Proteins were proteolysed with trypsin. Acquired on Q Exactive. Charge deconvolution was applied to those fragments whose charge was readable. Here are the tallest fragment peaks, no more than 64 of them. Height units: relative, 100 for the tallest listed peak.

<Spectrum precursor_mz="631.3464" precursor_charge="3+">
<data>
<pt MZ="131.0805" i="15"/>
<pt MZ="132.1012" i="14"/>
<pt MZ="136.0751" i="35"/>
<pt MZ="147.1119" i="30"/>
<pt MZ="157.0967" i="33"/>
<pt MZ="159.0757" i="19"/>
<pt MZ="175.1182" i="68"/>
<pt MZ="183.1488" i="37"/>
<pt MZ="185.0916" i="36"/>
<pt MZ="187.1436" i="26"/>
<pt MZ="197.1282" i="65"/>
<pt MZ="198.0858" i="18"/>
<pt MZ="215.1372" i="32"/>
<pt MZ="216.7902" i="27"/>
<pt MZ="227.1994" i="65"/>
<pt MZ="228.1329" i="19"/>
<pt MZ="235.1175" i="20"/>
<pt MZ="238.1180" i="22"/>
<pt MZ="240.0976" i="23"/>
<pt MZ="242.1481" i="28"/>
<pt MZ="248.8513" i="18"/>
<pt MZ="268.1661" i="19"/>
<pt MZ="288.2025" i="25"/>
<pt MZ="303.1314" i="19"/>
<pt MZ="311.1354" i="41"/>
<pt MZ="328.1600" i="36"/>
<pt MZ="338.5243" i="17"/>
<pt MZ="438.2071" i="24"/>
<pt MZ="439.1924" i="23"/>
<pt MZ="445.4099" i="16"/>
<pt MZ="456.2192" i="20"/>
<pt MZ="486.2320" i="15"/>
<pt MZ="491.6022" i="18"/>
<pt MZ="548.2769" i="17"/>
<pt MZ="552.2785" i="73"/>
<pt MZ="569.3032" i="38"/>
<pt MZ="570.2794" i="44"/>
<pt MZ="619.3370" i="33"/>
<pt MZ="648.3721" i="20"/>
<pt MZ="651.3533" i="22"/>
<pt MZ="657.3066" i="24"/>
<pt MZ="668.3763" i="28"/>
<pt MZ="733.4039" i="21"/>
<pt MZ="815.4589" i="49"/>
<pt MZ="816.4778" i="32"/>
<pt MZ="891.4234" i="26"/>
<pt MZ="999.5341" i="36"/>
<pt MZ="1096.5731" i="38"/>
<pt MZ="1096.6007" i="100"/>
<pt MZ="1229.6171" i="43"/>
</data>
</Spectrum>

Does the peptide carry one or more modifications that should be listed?
None.

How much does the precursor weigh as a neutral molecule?
1891.017 Da, where the mass equals 3 times (m/z − 1.00728).

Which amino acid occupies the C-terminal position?
Lysine, K.

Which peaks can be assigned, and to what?
- y1, 147.1119
- y6, 619.3370
- y8, 815.4589
- y10, 999.5341
- y11, 1096.6007
- b3, 328.1600
- b4, 456.2192
- b5, 569.3032
- b6, 668.3763
- b3-NH3, 311.1354
- b4-H2O, 438.2071
- b4-NH3, 439.1924
- b5-NH3, 552.2785
- b6-NH3, 651.3533
- PVA internal, 268.1661
- SQS internal, 303.1314

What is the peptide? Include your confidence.
QAQQIVQPPSPVAVSQSK
Estimated probability: 0.99

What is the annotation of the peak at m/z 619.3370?
The peak at m/z 619.3370 is y6: the last 6 residues (AVSQSK), charge 1+.

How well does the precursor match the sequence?
Calculated m/z: 631.3461; error: +0.6 ppm.

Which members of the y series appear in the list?
y1, y6, y8, y10 and y11.